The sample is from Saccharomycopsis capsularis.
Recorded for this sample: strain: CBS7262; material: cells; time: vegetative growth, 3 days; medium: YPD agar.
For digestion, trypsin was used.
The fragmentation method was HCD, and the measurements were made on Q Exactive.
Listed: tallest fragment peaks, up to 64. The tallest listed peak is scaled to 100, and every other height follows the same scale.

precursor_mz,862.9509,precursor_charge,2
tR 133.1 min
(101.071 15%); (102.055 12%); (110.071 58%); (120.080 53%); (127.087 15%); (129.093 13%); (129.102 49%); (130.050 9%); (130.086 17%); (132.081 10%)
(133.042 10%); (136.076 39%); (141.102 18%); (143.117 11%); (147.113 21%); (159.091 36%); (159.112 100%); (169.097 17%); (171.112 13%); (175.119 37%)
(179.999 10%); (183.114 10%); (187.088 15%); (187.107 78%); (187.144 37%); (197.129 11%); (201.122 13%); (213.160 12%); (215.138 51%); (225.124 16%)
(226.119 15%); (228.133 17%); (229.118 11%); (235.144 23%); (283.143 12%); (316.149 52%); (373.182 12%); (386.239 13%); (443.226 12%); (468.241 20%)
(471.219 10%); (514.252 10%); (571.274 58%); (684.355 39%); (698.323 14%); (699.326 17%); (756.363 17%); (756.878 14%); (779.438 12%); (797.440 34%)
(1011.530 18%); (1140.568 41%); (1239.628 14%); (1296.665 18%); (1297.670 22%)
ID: SVELGVEDVIIGMAHR
Estimated probability: 99%
Elemental formula: C74H125N21O24S
Intensity explained: 52%
From protein: 2-oxoglutarate dehydrogenase, mitochondrial (DASC09_060480, A0AAV5QVJ2)
Position in protein: 286-301
Observed mass: 1723.887 Da
Interpreted peaks:
* 102.055 = imm. E
* 110.071 = imm. H
* 143.117 = int(LG-CO)
* 159.112 = a2
* 169.097 = b2-H2O
* 171.112 = int(LG)
* 175.119 = y1
* 187.107 = b2
* 201.122 = int(VE-CO)
* 213.160 = int(VI)
* 229.118 = int(VE)
* 316.149 = b3
* 468.241 = b5-H2O
* 514.252 = y4
* 571.274 = y5
* 684.355 = y6
* 797.440 = y7
* 1011.530 = y9
* 1140.568 = y10
* 1239.628 = y11
* 1296.665 = y12
* 1297.670 = y12 isotope